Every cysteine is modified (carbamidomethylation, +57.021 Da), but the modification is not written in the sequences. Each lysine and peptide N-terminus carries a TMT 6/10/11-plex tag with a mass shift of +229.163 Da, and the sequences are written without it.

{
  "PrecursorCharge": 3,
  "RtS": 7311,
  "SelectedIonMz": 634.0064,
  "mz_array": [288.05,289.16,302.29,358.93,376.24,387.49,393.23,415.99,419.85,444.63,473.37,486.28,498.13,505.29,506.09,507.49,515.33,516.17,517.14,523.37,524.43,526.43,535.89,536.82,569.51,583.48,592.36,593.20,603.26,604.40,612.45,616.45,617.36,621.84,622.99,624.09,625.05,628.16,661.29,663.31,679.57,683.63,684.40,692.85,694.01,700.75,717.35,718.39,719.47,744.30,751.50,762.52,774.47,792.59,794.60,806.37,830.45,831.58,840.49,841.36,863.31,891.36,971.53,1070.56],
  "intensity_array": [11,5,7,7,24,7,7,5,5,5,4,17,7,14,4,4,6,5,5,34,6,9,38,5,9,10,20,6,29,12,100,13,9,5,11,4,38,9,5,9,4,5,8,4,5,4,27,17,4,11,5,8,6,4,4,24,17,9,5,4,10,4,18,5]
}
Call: EEPVTADVINPM(ox)ALR
Assignment confidence: 0.99
Formula: C79[13C]4H139N20[15N]O27S | Theoretical neutral mass: 1898.9975 Da | Intensity explained: 32% | Bond coverage: 7 of 14 | Source protein: U4/U6.U5 tri-snRNP-associated protein 1 (SART1, O43290) | Position in protein: 148-162 | Measured neutral mass: 1898.997 Da | Stretches of unproven order: E1-V4, T5-D7, P11-A13
Fragment ions:
- y2 +LR, 288.05
- y5 +PM(ox)A, 603.26
- y6 +N, 717.35
- y7 +I, 830.45
- b4, 684.40
- b7 +TAD, 971.53
- b7++, 486.28
- b8 +V, 1070.56
- b8++, 535.89
- b9++ +I, 592.36
- b14++, 863.31
- b9-H2O++, 583.48
- p-H2O+++, 628.16
- y5 isotope, 604.40
- y7 isotope, 831.58

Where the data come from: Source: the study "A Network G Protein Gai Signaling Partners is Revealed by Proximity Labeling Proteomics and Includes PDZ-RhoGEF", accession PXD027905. Species: Homo sapiens. The proteins were cleaved with trypsin. Instrument and fragmentation method: Orbitrap Fusion, CID. Fragment tolerance: 0.5 m/z.